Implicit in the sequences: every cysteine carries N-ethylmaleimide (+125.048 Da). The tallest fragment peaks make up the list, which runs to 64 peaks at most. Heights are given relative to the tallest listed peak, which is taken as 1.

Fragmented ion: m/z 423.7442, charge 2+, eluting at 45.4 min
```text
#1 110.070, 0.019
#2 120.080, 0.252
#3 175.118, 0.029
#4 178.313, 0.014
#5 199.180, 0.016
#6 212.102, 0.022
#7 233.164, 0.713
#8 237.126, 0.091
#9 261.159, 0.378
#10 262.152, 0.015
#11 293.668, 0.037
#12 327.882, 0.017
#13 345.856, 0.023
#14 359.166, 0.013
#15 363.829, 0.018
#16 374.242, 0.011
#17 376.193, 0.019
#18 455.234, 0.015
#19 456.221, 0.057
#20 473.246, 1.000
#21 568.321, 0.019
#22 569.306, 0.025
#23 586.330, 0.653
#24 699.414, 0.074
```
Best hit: FIIPNSR
Chance of being right: 99%
Could also be: none close
Modified residues: none | Formula: C39H63N11O10 | Monoisotopic mass: 845.4759 Da | Precursor error: -2.5 ppm | Intensity explained: 96% | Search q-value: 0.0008 | Neutral mass: 845.474 Da | Residues whose order the peaks leave open: none
Explained peaks:
  120.080 imm F
  175.118 y1
  212.102 internal PN
  233.164 a2
  237.126 y4++
  261.159 b2
  262.152 y2
  293.668 y5++
  359.166 y3-NH3
  374.242 b3
  376.193 y3
  455.234 y4-H2O
  456.221 y4-NH3
  473.246 y4
  569.306 y5-NH3
  586.330 y5
  699.414 y6

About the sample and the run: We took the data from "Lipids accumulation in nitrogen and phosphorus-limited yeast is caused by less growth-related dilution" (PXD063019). The study's record names Yarrowia lipolytica and Rhodotorula toruloides. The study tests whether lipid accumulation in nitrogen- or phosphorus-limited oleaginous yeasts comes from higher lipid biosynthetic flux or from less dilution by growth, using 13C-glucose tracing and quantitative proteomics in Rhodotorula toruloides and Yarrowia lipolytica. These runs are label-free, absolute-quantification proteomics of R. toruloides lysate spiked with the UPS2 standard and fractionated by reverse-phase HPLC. Experimental condition: strain: IFO0880; material: cells; method: label-free data-dependent acquisition, Orbitrap Fusion Lumos. Protease for the digest: trypsin. Peptide fragmentation: HCD.